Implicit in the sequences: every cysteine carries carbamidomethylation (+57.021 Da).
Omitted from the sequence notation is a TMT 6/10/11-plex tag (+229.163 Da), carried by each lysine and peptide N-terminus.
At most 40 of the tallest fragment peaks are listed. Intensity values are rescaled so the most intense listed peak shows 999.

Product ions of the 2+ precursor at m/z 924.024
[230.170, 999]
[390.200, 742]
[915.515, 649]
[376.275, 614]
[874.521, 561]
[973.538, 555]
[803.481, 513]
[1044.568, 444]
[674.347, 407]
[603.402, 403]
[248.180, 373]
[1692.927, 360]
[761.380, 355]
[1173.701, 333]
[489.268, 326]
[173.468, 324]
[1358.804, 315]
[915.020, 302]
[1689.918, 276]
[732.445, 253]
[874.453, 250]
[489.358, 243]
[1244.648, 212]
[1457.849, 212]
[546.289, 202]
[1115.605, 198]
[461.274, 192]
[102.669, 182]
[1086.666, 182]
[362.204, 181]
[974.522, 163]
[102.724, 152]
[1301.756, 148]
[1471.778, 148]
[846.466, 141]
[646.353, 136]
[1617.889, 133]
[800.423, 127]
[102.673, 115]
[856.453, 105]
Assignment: CVGQSLVAAENLK (0.99)
Formula: C74[13C]8H141N19[15N]2O24S
Calculated mass: 1846.0388 Da
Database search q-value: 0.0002
Order not fixed by the main ion series: L6-V7
Annotated peaks:
intact tag: 230.170
a_1: 362.204
y_1: 376.275
b_1: 390.200
a_2: 461.274
b_2: 489.268
y_2: 489.358
b_3: 546.289
y_3: 603.402
a_4: 646.353
b_4: 674.347
y_4: 732.445
b_5: 761.380
y_5: 803.481
b_6-18: 856.453
y_6: 874.521
p-18^2: 915.020
p-17^2: 915.515
b_7: 973.538
b_8: 1044.568
y_8: 1086.666
b_9: 1115.605
y_9: 1173.701
b_10: 1244.648
y_10: 1301.756
y_12: 1457.849
b_12: 1471.778

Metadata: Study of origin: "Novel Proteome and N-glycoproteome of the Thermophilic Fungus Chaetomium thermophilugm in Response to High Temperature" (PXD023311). Material from Thermochaetoides thermophila was analysed. Conditions of this sample: strain: CGMCC 3.17990; material: mycelium; medium: CCM medium; time: 3 days growth; temperature: 30, 50 and 55 °C mixed in one TMT set; fraction: 9. Enzyme used for proteolysis: trypsin. Fragmentation by HCD; spectra measured on Q Exactive Plus.